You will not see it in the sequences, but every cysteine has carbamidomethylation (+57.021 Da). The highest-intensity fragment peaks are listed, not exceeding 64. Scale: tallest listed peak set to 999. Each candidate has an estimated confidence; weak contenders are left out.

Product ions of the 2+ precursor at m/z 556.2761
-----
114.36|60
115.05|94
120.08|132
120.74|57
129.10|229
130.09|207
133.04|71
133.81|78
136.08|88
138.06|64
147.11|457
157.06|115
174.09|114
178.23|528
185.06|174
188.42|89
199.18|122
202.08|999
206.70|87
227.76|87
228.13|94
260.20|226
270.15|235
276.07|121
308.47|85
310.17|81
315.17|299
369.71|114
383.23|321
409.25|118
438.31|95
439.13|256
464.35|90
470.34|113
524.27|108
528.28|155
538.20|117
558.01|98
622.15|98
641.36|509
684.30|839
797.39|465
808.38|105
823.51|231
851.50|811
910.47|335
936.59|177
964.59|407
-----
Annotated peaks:
147.11,y1
409.25,y3
524.27,y4
684.30,y5
797.39,y6
910.47,y7
202.08,b2
315.17,b3
129.10,y1-18
130.09,y1-17
185.06,b2-17
174.09,a2
439.13,CDY internal
538.20,CDYV internal
133.04,Imm-C(cam)
136.08,Imm-Y
Possible peptides: {"SNLICDYVK": "99%"}
Molecular formula: C48H78N12O16S | Cleavages seen: 6 of 8 | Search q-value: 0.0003 | Organism: Plasmodium berghei | Neutral mass: 1110.538 Da

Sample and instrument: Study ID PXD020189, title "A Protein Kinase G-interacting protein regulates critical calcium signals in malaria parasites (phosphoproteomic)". Species sampled: Plasmodium berghei ANKA. The protein sample was treated with trypsin for digestion. Instrument used: Orbitrap Fusion Lumos.